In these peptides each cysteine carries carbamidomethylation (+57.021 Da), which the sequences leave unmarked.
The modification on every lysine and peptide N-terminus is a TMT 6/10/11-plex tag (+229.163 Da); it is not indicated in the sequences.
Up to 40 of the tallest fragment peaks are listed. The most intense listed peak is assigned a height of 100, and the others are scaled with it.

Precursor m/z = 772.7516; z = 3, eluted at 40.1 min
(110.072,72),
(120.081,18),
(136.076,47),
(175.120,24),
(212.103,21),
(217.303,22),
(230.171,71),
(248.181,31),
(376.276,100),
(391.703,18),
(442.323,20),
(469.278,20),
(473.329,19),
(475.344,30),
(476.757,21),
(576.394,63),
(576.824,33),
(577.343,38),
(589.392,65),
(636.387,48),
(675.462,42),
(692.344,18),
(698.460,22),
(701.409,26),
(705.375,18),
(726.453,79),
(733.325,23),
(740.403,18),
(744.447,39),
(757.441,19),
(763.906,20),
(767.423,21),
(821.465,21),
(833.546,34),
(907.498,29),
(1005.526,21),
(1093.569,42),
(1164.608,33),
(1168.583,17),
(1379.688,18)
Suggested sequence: VLFHPNSGAAGEYGALQTVR - fairly high
PTMs: only the fixed ones | Chemical formula: C101[13C]4H163N28[15N]O30 | Calculated monoisotopic mass: 2315.2225 Da | Mass error: +4.5 ppm | Bond coverage: 8 of 19 | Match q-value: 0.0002 | Protein: Arylsulfatase G (Arsg, Q32KJ9) | Position in protein: 405-424 | Species: Rattus norvegicus | Precursor neutral mass: 2315.233 Da
Identified fragments: 110.07: imm H, 120.08: imm F, 136.08: imm Y, 175.12: y1, 212.10: internal-PN, 230.17: intact tag, 442.32: b2, 469.28: b6^2, 576.82: b9^2, 589.39: b3, 698.46: a4, 705.38: b12^2, 726.45: b4, 907.50: y8, 1093.57: y10, 1164.61: y11, 1379.69: y14

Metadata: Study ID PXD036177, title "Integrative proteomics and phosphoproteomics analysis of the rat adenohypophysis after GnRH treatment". Species of origin: Rattus norvegicus. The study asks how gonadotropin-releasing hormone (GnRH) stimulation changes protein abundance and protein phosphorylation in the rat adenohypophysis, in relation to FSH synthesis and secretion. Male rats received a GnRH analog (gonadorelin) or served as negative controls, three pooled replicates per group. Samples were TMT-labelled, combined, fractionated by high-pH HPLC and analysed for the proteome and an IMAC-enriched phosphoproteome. The sample: material: adenohypophysis; multiplexed conditions: negative control and GnRH (gonadorelin) treated. Enzyme: trypsin. Measured on Q Exactive HF (HCD).